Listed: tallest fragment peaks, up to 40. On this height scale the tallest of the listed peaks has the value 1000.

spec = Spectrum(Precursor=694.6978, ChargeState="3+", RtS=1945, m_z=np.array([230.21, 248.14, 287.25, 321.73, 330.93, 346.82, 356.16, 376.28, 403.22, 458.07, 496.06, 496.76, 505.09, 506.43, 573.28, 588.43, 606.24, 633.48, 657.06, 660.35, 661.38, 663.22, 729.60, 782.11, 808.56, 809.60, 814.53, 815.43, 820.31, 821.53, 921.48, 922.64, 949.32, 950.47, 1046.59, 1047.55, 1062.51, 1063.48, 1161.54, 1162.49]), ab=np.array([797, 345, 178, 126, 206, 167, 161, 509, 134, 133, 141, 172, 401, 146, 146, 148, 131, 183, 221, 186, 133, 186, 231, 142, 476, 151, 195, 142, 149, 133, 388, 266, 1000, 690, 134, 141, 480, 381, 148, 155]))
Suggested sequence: [TMT6plex]-TNQSC[Carbamidomethyl]ELVIDSTEK[TMT6plex] 99%
Modified residues: a TMT 6/10/11-plex tag on the N-terminus, carbamidomethylation on C5 and a TMT 6/10/11-plex tag on K14
Chemical formula: C81[13C]8H150N20[15N]2O32S
Calculated monoisotopic mass: 2081.0716 Da
Precursor mass error: -0.0 ppm
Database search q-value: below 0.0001
Measured neutral mass: 2081.072 Da
Order not fixed by the main ion series: T1-Q3, D10-S11, T12-E13
Peak labels:
ion	m/z
b3++	287.25
y1	376.28
b3	573.28
y3	606.24
b4	660.35
y5	808.56
y5 M+1	809.60
b5	820.31
y6	921.48
y6 M+1	922.64
b6	949.32
b6 M+1	950.47
b7	1062.51
b7 M+1	1063.48
b8	1161.54

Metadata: organism=Mus musculus. Peptides were generated by digestion with trypsin. For these measurements the instrument was Orbitrap Eclipse. Fragment tolerance: 0.5 m/z.